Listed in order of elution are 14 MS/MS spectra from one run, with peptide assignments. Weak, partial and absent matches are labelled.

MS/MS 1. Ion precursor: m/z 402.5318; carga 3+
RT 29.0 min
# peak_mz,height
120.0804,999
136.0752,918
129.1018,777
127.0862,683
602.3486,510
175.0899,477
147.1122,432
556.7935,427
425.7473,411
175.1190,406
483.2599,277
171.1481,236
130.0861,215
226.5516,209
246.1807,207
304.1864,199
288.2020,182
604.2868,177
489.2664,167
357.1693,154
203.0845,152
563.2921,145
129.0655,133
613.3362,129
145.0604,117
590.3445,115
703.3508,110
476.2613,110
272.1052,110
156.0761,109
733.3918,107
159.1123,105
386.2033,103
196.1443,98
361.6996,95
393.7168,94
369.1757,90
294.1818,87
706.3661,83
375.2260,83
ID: YFDNKYEVK - 45%
Precursor neutral mass: 1204.574 Da
Fragment matches:
147.1122  y1
246.1807  y2
375.2260  y3
129.1018  y1-H2O
130.0861  y1-NH3
120.0804  Imm-F
136.0752  Imm-Y

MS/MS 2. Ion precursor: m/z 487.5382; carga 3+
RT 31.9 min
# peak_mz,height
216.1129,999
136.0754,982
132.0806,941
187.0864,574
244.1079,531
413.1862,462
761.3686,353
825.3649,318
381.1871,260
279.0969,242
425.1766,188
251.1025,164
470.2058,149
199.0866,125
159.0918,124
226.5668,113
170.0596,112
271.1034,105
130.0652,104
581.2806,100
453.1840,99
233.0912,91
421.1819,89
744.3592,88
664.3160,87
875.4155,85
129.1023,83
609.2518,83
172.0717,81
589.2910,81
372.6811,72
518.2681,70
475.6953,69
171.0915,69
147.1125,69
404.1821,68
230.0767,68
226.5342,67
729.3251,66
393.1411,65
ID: GWYDNPM[Oxidation]RPGHD - 98%
Intensity explained: 64%
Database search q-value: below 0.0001
Precursor neutral mass: 1459.593 Da
Fragment matches:
271.1034  y2
425.1766  y4
581.2806  y5
825.3649  y7
413.1862  y7(2+)
470.2058  y8(2+)
609.2518  y10(2+)
244.1079  b2
664.3160  y6-CH4SO
761.3686  y7-CH4SO
381.1871  y7-CH4SO(2+)
404.1821  y7-H2O(2+)
875.4155  y8-CH4SO
216.1129  a2
230.0767  int DN
251.1025  int YD-CO
279.0969  int YD
393.1411  int YDN
136.0754  Imm-Y
159.0918  Imm-W

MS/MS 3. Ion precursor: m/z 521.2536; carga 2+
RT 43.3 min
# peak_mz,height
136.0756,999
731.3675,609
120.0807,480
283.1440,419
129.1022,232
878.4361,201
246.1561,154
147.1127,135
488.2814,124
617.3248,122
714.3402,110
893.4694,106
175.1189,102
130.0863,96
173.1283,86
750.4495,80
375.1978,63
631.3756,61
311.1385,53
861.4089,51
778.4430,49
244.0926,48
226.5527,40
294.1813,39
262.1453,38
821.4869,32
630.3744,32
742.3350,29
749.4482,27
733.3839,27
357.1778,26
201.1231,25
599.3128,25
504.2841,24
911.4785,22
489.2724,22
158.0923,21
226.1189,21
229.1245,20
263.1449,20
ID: YFNELEAR - 99%
Intensity explained: 74%
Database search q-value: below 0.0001
Precursor neutral mass: 1040.493 Da
Fragment matches:
175.1189  y1
246.1561  y2
375.1978  y3
488.2814  y4
617.3248  y5
731.3675  y6
878.4361  y7
311.1385  b2
158.0923  y1-NH3
599.3128  y5-H2O
714.3402  y6-NH3
357.1778  y6-H2O(2+)
861.4089  y7-NH3
283.1440  a2
244.0926  int NE
120.0807  Imm-F
136.0756  Imm-Y

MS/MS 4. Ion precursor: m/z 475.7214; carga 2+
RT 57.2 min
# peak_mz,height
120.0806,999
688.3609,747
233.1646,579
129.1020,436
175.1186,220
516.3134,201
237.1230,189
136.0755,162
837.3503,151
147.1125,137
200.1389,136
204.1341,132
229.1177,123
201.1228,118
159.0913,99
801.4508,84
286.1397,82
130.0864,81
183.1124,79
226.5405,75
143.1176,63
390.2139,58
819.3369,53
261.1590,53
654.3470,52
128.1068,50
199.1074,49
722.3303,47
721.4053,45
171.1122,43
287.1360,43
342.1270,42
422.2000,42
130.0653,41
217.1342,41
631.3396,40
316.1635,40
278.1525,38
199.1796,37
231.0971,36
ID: IDNW[Dioxidation]WGK - 55%; or IDNWW[Dioxidation]GK - 35%
Precursor neutral mass: 949.428 Da
Fragment matches (top candidate):
147.1125  y1
204.1341  y2
390.2139  y3
722.3303  y5
837.3503  y6
229.1177  b2
129.1020  y1-H2O
130.0864  y1-NH3
819.3369  y6-H2O
201.1228  a2
159.0913  Imm-W

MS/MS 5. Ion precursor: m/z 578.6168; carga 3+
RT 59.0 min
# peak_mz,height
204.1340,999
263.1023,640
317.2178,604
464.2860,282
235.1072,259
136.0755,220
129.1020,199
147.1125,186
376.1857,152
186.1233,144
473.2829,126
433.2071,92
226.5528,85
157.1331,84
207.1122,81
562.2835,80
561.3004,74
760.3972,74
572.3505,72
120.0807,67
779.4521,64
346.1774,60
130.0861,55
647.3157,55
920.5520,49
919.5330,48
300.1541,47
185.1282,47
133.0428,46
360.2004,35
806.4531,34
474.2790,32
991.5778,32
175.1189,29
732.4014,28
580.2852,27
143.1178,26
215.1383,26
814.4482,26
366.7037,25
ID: YDEQGN[Deamidated]FVPHVTLGR isolated at M+1 - 25%; or YDEQ[Deamidated]GNFVPHVTLGR isolated at M+1 - 5%
Precursor neutral mass: 1732.829 Da (M+1 peak)
Fragment matches (top candidate):
175.1189  y1
779.4521  y7
120.0807  Imm-F
136.0755  Imm-Y

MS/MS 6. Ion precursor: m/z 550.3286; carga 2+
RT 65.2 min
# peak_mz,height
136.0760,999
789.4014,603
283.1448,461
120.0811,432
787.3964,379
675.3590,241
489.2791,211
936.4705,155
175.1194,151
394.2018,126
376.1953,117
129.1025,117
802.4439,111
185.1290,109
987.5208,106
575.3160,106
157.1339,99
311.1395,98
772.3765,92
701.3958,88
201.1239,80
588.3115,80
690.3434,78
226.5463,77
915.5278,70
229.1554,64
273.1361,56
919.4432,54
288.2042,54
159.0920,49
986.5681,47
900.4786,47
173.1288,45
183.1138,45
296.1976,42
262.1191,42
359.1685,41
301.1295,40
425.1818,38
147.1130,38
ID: IALTLGNELR - 90%
Intensity explained: 14%
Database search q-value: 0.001
Precursor neutral mass: 1098.643 Da
Fragment matches:
175.1194  y1
288.2042  y2
588.3115  y5
701.3958  y6
802.4439  y7
915.5278  y8
986.5681  y9
185.1290  b2
157.1339  a2

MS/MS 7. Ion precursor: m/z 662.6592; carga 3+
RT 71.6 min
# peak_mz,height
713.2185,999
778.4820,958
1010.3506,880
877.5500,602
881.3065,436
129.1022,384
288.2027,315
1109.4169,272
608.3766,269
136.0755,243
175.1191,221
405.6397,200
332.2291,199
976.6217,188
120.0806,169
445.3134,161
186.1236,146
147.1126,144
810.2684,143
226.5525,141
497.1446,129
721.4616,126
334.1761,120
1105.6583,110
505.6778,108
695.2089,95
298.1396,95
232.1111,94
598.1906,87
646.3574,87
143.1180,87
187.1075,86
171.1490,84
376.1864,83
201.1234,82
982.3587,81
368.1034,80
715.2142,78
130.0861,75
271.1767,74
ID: C[Pyro-carbamidomethyl]SHETDPAEVVGIYIGKK - 70%
Precursor neutral mass: 1984.956 Da
Fragment matches:
147.1126  y1
332.2291  y3
445.3134  y4
608.3766  y5
721.4616  y6
778.4820  y7
877.5500  y8
976.6217  y9
1105.6583  y10
368.1034  b3
497.1446  b4
598.1906  b5
713.2185  b6
810.2684  b7
405.6397  b7(2+)
881.3065  b8
1010.3506  b9
505.6778  b9(2+)
1109.4169  b10
129.1022  y1-H2O
130.0861  y1-NH3
695.2089  b6-H2O
982.3587  a9
186.1236  int GK
298.1396  int PAE
334.1761  int GIY
136.0755  Imm-Y

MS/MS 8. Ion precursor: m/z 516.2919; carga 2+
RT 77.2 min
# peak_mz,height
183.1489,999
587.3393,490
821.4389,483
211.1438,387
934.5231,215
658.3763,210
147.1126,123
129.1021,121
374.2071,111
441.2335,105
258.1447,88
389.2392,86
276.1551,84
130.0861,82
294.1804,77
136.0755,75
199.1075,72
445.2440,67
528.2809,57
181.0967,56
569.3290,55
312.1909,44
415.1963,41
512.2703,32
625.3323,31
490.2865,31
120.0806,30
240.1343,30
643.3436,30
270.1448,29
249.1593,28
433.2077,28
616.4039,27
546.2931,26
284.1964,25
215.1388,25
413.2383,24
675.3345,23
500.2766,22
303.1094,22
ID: PLYAPTIEK - 99%
Intensity explained: 92%
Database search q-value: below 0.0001
Precursor neutral mass: 1030.569 Da
Fragment matches:
147.1126  y1
276.1551  y2
389.2392  y3
490.2865  y4
587.3393  y5
658.3763  y6
821.4389  y7
934.5231  y8
211.1438  b2
374.2071  b3
445.2440  b4
643.3436  b6
129.1021  y1-H2O
130.0861  y1-NH3
258.1447  y2-H2O
569.3290  y5-H2O
625.3323  b6-H2O
183.1489  a2
181.0967  int PT-H2O
199.1075  int PT
215.1388  int TI
270.1448  int APT
294.1804  int PTI-H2O
312.1909  int PTI
433.2077  int YAPT
441.2335  int PTIE
136.0755  Imm-Y

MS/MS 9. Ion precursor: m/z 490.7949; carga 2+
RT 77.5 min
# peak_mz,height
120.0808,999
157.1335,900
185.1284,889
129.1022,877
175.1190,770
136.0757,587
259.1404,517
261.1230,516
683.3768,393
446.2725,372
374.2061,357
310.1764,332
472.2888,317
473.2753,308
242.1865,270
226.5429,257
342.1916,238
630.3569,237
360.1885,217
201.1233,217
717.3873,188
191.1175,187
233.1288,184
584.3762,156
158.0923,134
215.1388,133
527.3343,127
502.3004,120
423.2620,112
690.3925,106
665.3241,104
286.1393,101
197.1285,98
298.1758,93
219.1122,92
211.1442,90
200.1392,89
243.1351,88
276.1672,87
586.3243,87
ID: ALLPYLKY - 99%
Intensity explained: 34%
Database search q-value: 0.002
Precursor neutral mass: 979.575 Da
Fragment matches:
310.1764  y2
423.2620  y3
586.3243  y4
683.3768  y5
342.1916  y5(2+)
185.1284  b2
157.1335  a2
374.2061  int LPY
502.3004  int PYLK
136.0757  Imm-Y

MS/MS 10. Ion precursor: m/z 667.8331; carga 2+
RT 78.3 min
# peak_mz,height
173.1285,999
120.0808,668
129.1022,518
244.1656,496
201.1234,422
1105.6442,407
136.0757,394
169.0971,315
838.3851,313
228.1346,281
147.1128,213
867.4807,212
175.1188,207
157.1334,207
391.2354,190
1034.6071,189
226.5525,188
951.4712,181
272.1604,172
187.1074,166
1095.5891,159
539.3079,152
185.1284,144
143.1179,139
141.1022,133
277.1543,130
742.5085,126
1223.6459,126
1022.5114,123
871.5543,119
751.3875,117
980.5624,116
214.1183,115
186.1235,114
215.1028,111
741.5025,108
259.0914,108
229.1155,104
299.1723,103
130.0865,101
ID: DVPALGFAAGMER isolated at M+1 - 85%
Intensity explained: 19%
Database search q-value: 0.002
Precursor neutral mass: 1333.652 Da (M+1 peak)
Fragment matches:
175.1188  y1
838.3851  y8
951.4712  y9
1022.5114  y10
215.1028  b2
187.1074  a2
120.0808  Imm-F

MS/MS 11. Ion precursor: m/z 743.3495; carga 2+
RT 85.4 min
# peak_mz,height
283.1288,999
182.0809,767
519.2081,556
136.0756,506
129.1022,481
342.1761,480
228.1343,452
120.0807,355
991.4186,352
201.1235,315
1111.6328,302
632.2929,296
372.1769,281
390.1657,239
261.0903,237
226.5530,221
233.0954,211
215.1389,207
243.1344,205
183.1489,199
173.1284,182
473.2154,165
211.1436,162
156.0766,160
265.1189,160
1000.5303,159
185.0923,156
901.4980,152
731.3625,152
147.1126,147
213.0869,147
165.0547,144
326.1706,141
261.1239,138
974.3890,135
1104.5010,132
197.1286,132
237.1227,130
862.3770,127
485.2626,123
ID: VQNMPYEEIVTY - 99%
Intensity explained: 65%
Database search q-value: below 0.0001
Precursor neutral mass: 1484.684 Da
Fragment matches:
182.0809  y1
283.1288  y2
228.1343  b2
342.1761  b3
473.2154  b4
862.3770  b7
991.4186  b8
1104.5010  b9
265.1189  y2-H2O
974.3890  b8-NH3
173.1284  int VT-CO
201.1235  int VT
215.1389  int EI-CO
243.1344  int EI
261.1239  int PY
372.1769  int EEI
390.1657  int PYE
519.2081  int PYEE
632.2929  int PYEEI
731.3625  int PYEEIV
136.0756  Imm-Y

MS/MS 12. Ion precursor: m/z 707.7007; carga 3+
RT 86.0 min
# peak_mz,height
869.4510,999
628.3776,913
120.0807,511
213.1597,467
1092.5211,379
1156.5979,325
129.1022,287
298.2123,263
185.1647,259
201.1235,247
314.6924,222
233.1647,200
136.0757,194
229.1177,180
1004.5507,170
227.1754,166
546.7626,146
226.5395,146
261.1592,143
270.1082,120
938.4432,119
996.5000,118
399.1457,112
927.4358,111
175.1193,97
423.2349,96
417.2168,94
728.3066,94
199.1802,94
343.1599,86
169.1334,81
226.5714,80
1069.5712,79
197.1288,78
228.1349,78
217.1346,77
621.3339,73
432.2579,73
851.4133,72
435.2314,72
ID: IDNLIAQVNSLSSTVQDSSK isolated at M+2 - 55%
Precursor neutral mass: 2120.080 Da (M+2 peak)
Fragment matches:
851.4133  y8
938.4432  y9
229.1177  b2
343.1599  b3
129.1022  y1-H2O
201.1235  a2

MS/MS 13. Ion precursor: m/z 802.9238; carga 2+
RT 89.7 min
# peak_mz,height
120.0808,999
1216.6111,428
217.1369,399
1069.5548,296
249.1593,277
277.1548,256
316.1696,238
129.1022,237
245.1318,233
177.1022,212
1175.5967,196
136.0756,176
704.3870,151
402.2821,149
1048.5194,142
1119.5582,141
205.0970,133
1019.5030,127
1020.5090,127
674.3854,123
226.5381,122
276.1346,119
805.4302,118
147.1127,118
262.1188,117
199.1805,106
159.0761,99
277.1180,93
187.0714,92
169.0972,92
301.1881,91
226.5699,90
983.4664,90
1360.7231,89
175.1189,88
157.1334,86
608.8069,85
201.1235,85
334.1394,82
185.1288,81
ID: MIALGVDEFVEVGPK isolated at M+1 - 85%
Intensity explained: 40%
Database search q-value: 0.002
Precursor neutral mass: 1603.833 Da (M+1 peak)
Fragment matches:
147.1127  y1
301.1881  y3
1019.5030  y9
1175.5967  y11
245.1318  b2
316.1696  b3
129.1022  y1-H2O
217.1369  a2
120.0808  Imm-F
1020.5090  y9 iso1

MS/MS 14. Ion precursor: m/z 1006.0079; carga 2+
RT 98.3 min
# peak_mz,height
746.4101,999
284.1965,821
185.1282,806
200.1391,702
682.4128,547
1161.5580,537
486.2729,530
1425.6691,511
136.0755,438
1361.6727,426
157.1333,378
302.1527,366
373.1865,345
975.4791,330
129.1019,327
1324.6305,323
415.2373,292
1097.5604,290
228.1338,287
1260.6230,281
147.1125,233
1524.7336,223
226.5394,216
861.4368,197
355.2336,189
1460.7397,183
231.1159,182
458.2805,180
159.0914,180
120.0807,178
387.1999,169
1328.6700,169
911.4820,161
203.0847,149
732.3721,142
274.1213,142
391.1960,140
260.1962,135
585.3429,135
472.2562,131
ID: AIVMAVTYWNDPEM[Oxidation]LLK isolated at M+1 - 98%
Intensity explained: 78%
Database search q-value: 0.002
Precursor neutral mass: 2010.001 Da (M+1 peak)
Fragment matches:
147.1125  y1
260.1962  y2
746.4101  y6
861.4368  y7
975.4791  y8
1161.5580  y9
1324.6305  y10
1425.6691  y11
1524.7336  y12
185.1282  b2
284.1965  b3
415.2373  b4
486.2729  b5
585.3429  b6
129.1019  y1-H2O
682.4128  y6-CH4SO
911.4820  y8-CH4SO
1097.5604  y9-CH4SO
1260.6230  y10-CH4SO
1361.6727  y11-CH4SO
1460.7397  y12-CH4SO
157.1333  a2
458.2805  a5
203.0847  int MA
231.1159  int VM
302.1527  int VMA
136.0755  Imm-Y
159.0914  Imm-W

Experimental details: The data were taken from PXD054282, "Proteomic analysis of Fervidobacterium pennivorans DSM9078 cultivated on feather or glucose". The sample analysed here came from Fervidobacterium pennivorans DSM 9078. The protease used was trypsin. Run on Orbitrap Exploris 480.